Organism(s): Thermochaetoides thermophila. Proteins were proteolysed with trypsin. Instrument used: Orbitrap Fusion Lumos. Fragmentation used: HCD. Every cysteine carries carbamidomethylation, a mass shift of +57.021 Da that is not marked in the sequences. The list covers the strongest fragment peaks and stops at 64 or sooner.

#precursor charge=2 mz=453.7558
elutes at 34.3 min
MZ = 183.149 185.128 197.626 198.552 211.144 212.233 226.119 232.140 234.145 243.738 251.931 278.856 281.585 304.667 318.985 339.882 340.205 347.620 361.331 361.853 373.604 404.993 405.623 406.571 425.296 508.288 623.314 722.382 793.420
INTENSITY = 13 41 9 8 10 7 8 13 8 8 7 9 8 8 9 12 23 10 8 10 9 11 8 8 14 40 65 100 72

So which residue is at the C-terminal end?
It is arginine (R).

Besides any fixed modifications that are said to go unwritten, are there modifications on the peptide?
No, nothing to report.

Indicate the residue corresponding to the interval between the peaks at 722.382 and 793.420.
The residue matching the gap of 71.038 is alanine (A), residue mass 71.037.

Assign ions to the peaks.
* 232.140 = y2 +GR
* 508.288 = y4 +YL
* 623.314 = y5 +D
* 722.382 = y6 +V
* 793.420 = y7 +A
* 185.128 = b2 +IA

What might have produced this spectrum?
IAVDYLGR [0.99]